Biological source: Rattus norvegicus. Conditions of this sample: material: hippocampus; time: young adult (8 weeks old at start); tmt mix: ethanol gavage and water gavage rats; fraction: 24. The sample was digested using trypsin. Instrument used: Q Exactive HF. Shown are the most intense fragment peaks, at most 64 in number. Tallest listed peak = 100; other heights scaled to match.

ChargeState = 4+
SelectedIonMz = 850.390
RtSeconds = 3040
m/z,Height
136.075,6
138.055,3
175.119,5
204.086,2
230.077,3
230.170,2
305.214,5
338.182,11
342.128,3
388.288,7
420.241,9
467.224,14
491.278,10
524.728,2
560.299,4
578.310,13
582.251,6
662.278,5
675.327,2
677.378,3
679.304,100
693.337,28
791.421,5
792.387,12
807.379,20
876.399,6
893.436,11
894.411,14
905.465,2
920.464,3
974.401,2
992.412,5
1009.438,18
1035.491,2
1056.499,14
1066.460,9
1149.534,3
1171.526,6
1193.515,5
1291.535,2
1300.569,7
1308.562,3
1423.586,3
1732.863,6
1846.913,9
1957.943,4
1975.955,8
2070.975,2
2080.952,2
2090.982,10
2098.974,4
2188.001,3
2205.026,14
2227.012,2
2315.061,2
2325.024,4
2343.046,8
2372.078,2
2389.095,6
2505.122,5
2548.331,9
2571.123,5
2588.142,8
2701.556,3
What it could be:
#1 [+304.2071]-DASDNSDGQNDENK[+304.2071]EDYTIPDEYR	confident
Mods: a TMTpro tag on the N-terminus and a TMTpro tag on K14 | Formula: C128[13C]14H214N34[15N]4O58 | Bond coverage: 23 of 23 | From protein: Matrin-3 (Matr3, P43244) | Precursor neutral mass: 3397.531 Da | Residues whose order the peaks leave open: none
Fragment annotation: 136.08 (imm. Y) | 175.12 (y1) | 230.08 (DN internal) | 305.21 (tag ion) | 338.18 (y2) | 342.13 (PDE internal) | 420.24 (b1) | 467.22 (y3) | 491.28 (b2) | 560.30 (b3-H2O) | 578.31 (b3) | 582.25 (y4) | 662.28 (y5-NH3) | 675.33 (b4-H2O) | 677.38 (K[+304.2071]ED internal) | 679.30 (y5) | 693.34 (b4) | 791.42 (DENK[+304.2071] internal) | 792.39 (y6) | 807.38 (b5) | 876.40 (b6-H2O) | 893.44 (y7) | 894.41 (b6) | 992.41 (b7-NH3) | 1009.44 (b7) | 1056.50 (y8) | 1066.46 (b8) | 1171.53 (y9) | 1291.54 (b10-NH3) | 1300.57 (y10) | 1308.56 (b10) | 1423.59 (b11) | 1732.86 (y11) | 1846.91 (y12) | 1957.94 (y13-H2O) | 1975.96 (y13) | 2070.98 (a14) | 2080.95 (b14-H2O) | 2090.98 (y14) | 2098.97 (b14) | 2188.00 (y15-NH3) | 2205.03 (y15) | 2315.06 (y16-H2O) | 2325.02 (b16-H2O) | 2343.05 (b16) | 2372.08 (y17-H2O) | 2505.12 (y18)